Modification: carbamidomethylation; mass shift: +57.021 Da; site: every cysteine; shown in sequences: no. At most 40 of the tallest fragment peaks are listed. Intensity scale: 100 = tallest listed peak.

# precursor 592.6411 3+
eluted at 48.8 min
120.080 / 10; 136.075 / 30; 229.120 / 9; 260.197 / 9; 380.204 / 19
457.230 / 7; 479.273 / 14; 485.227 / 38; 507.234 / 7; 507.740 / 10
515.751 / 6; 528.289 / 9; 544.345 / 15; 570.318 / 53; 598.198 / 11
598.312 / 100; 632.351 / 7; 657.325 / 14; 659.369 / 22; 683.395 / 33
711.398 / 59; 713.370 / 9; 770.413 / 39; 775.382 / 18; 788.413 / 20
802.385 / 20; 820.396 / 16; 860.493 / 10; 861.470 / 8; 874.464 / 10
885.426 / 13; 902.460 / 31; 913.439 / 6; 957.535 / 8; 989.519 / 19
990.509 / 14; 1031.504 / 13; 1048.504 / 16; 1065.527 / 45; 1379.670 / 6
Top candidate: R(+14.02)GPCIIYNEDNGIIK (very likely, 85%)
Molecular formula: C77H126N22O24S | Precursor error: -1.2 ppm | Bond coverage: 8 of 14 | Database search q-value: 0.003 | Neutral mass: 1774.901 Da | Residues whose order the peaks leave open: R1-C4, N11-I13, I14-K15
Marked peaks: 136.075 [immonium Y], 260.197 [y(2)], 457.230 [a(4)], 485.227 [b(4)], 544.345 [y(5)], 570.318 [a(5)], 598.312 [b(5)], 659.369 [y(6)], 711.398 [b(6)], 770.413 [y(7)-H2O], 788.413 [y(7)], 874.464 [b(7)], 885.426 [y(8)-NH3], 902.460 [y(8)], 1048.504 [y(9)-NH3], 1065.527 [y(9)]

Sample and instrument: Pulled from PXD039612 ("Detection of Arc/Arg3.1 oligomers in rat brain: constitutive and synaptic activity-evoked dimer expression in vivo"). The sample under study is from Rattus norvegicus. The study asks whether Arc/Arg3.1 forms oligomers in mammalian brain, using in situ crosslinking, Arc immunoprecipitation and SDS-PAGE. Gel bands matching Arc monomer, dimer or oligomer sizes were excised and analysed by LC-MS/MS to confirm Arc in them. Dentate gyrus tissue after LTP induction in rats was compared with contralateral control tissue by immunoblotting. Enzyme used for proteolysis: trypsin. The fragmentation method was HCD, and the measurements were made on Orbitrap Exploris 480.